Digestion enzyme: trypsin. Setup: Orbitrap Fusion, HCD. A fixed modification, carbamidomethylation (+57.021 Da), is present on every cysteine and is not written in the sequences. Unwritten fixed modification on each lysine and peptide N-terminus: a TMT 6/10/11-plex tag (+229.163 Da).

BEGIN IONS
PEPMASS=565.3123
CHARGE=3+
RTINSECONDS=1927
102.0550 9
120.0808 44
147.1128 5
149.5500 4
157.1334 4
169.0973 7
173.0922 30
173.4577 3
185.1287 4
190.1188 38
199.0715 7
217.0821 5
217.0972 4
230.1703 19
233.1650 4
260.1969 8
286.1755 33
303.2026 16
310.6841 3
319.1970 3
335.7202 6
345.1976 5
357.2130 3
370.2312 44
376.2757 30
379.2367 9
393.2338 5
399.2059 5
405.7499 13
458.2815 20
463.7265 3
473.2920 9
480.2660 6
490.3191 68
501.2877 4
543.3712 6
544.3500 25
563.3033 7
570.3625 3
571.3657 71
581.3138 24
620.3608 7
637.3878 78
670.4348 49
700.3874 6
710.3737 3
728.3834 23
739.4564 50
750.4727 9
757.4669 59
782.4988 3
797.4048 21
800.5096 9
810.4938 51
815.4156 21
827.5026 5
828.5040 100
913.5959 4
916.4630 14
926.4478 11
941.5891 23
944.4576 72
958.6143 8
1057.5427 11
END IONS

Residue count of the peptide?
Residues: 10.

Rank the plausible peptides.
{"YSTFSEIFNK": "99%"}

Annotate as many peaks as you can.
102.0550,imm E
120.0808,imm F
230.1703,cleaved tag
310.6841,y3-NH3^2+
319.1970,y3^2+
376.2757,y1
393.2338,b1
473.2920,y2-NH3
480.2660,b2
490.3191,y2
563.3033,b3-H2O
581.3138,b3
620.3608,y3-NH3
637.3878,y3
700.3874,a4
710.3737,b4-H2O
728.3834,b4
750.4727,y4
797.4048,b5-H2O
815.4156,b5
916.4630,a6
926.4478,b6-H2O
944.4576,b6
1057.5427,b7

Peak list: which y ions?
y1, y2, y3 and y4.